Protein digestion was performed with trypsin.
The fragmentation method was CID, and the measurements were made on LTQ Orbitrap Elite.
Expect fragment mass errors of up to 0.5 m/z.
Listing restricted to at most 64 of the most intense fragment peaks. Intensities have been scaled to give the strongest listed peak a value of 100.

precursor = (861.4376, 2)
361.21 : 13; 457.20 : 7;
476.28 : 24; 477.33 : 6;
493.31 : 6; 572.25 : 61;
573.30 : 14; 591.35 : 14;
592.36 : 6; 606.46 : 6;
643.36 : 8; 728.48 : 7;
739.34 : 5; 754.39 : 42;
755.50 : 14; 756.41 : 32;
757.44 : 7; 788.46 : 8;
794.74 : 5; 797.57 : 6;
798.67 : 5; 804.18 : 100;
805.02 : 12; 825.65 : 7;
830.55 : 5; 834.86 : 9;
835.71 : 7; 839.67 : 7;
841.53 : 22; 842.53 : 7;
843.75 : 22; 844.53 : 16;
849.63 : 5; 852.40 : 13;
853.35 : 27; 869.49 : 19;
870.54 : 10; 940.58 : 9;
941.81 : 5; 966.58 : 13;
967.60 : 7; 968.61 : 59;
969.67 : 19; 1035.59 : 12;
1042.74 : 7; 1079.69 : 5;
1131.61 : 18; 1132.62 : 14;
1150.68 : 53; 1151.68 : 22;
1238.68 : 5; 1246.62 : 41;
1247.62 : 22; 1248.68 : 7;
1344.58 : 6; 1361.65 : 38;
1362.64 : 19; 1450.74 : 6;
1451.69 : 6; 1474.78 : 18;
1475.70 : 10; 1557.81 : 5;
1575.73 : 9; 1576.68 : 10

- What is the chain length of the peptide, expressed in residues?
  A total of 15 residues.

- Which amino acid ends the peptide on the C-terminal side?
  K (lysine).

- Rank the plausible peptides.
  DRGQDALIVYDDLTK
Estimated confidence: 0.99

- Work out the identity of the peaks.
  y3: 361.21
b4: 457.20
y4: 476.28
y4 13C: 477.33
b5: 572.25
y5: 591.35
y5 13C: 592.36
b6: 643.36
a7: 728.48
b7-NH3: 739.34
y6: 754.39
y6 13C: 755.50
b7: 756.41
b7 13C: 757.44
b14^2: 788.46
y14^2: 804.18
a8: 841.53
b8: 869.49
b8 13C: 870.54
a9: 940.58
y8: 966.58
y8 13C: 967.60
b9: 968.61
b9 13C: 969.67
y9: 1079.69
b10: 1131.61
y10: 1150.68
y10 13C: 1151.68
b11: 1246.62
b11 13C: 1247.62
b12-NH3: 1344.58
b12: 1361.65
b12 13C: 1362.64
y13: 1450.74
y13 13C: 1451.69
b13: 1474.78
b13 13C: 1475.70
b14-H2O: 1557.81
b14: 1575.73
b14 13C: 1576.68

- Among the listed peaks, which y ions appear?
  y3, y4, y5, y6, y8, y9, y10, y13 and y14.

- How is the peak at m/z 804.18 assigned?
  m/z 804.18 is due to y14^2, that is, the last 14 residues (RGQDALIVYDDLTK), charge 2+.

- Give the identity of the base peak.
  That peak, m/z 804.18, is y14^2: the last 14 residues (RGQDALIVYDDLTK), charge 2+.

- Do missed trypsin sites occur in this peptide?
  No cut occurred after R2, so the count is 1.